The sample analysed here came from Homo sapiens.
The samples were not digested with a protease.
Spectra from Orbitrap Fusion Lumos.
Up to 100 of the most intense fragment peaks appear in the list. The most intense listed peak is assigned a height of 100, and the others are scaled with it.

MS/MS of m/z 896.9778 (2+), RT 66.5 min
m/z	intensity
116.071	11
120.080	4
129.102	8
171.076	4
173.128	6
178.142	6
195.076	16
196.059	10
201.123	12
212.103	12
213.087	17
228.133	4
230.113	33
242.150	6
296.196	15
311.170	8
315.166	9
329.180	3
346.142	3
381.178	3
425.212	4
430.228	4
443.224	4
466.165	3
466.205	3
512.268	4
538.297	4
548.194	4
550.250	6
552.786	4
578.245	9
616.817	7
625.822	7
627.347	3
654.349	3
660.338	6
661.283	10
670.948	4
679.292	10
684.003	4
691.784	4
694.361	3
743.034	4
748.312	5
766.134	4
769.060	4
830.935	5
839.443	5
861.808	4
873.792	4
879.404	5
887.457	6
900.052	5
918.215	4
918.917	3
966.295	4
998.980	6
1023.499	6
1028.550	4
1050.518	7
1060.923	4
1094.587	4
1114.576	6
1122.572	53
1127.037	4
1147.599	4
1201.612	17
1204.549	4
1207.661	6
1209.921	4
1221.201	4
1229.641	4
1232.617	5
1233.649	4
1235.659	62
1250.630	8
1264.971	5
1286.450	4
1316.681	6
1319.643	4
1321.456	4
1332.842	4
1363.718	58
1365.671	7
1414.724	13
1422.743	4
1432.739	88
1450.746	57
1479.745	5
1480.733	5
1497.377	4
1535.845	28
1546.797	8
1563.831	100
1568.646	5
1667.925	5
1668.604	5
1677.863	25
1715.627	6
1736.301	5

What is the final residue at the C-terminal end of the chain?
P (proline).

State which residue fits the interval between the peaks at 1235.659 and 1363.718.
For a gap of 128.059, the match is glutamine (Q), with residue mass 128.059.

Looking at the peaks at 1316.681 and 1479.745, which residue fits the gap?
Gap of 163.064 observed, consistent with residue mass 163.063 for tyrosine (Y).

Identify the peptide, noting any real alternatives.
* ISIYSSERSVLQSINP: 99%

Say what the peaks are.
y(1) = 116.071, a(2) = 173.128, b(2) = 201.123, y(2)-H2O = 212.103, y(2)-NH3 = 213.087, internal-IN = 228.133, y(2) = 230.113, internal-LQ = 242.150, b(3)-H2O = 296.196, internal-LQS-H2O = 311.170, internal-SIN = 315.166, internal-LQS = 329.180, y(4) = 430.228, internal-QSIN = 443.224, b(10)-H2O++ = 552.786, y(6)-NH3 = 654.349, b(15)-NH3++ = 830.935, b(15)++ = 839.443, b(9) = 1023.499, a(10) = 1094.587, b(10) = 1122.572, a(11) = 1207.661, y(11) = 1229.641, b(11) = 1235.659, y(12) = 1316.681, b(12) = 1363.718, b(13)-H2O = 1432.739, b(13) = 1450.746, y(13) = 1479.745, a(14) = 1535.845, b(14)-NH3 = 1546.797, b(14) = 1563.831, b(15) = 1677.863